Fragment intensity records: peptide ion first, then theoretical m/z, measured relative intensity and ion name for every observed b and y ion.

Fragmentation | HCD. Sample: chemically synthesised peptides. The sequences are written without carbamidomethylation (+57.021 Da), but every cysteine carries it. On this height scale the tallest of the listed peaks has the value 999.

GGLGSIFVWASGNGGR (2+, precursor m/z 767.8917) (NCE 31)
* 175.119|60 y_1
* 228.134|40 b_3
* 232.140|10 y_2
* 285.156|80 b_4
* 289.162|20 y_3
* 372.188|60 b_5
* 402.691|20 y_8^2
* 403.205|20 y_4
* 460.226|80 y_5
* 485.272|20 b_6
* 547.258|180 y_6
* 618.295|290 y_7
* 632.340|10 b_7
* 804.375|799 y_8
* 903.443|360 y_9
* 1050.512|999 y_10
* 1163.596|120 y_11
* 1250.628|70 y_12
* 1307.649|50 y_13

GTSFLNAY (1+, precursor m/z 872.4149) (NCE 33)
* 159.076|476 b_2
* 182.081|357 y_1
* 246.108|404 b_3
* 253.118|666 y_2
* 367.161|452 y_3
* 393.177|999 b_4
* 480.245|166 y_4
* 506.261|547 b_5
* 620.304|214 b_6
* 627.314|119 y_5
* 691.341|833 b_7

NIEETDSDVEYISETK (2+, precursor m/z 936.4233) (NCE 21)
* 228.134|999 b_2
* 248.160|220 y_2
* 357.177|490 b_3
* 464.235|929 y_4
* 486.219|440 b_4
* 577.319|330 y_5
* 587.267|280 b_5
* 702.294|240 b_6
* 740.383|549 y_6
* 822.860|180 y_14^2
* 869.425|330 y_7
* 1003.421|180 b_9
* 1083.520|270 y_9
* 1132.464|150 b_10
* 1170.552|410 y_10
* 1285.579|490 y_11
* 1386.627|699 y_12
* 1408.611|140 b_12
* 1515.670|490 y_13
* 1644.712|829 y_14

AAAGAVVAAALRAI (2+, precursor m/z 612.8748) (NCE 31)
* 132.102|10 y_1
* 143.081|140 b_2
* 203.139|30 y_2
* 214.119|80 b_3
* 271.140|250 b_4
* 342.177|440 b_5
* 359.240|110 y_3
* 441.246|380 b_6
* 472.324|110 y_4
* 540.314|110 b_7
* 543.361|180 y_5
* 611.351|80 b_8
* 614.398|420 y_6
* 682.388|40 b_9
* 685.436|759 y_7
* 753.425|20 b_10
* 784.504|999 y_8
* 883.572|470 y_9
* 954.609|100 y_10
* 1011.631|170 y_11
* 1082.668|70 y_12